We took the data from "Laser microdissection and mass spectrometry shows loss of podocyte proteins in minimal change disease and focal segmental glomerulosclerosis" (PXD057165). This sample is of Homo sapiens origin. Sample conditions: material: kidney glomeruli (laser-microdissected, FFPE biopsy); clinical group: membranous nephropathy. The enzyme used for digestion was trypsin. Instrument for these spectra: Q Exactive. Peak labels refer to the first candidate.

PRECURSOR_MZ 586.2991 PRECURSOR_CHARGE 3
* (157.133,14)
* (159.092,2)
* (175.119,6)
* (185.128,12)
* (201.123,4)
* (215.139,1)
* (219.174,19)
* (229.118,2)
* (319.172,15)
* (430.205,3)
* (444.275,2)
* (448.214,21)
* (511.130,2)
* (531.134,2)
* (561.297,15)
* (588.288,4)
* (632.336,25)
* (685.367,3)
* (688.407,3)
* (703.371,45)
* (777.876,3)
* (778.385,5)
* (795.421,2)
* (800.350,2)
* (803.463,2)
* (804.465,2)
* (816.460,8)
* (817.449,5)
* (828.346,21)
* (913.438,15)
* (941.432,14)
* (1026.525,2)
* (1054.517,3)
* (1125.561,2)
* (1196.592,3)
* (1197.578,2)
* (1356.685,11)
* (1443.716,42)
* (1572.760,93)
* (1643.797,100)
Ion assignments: no ion series assigned
Best candidate: no confident match
Observed mass: 1755.875 Da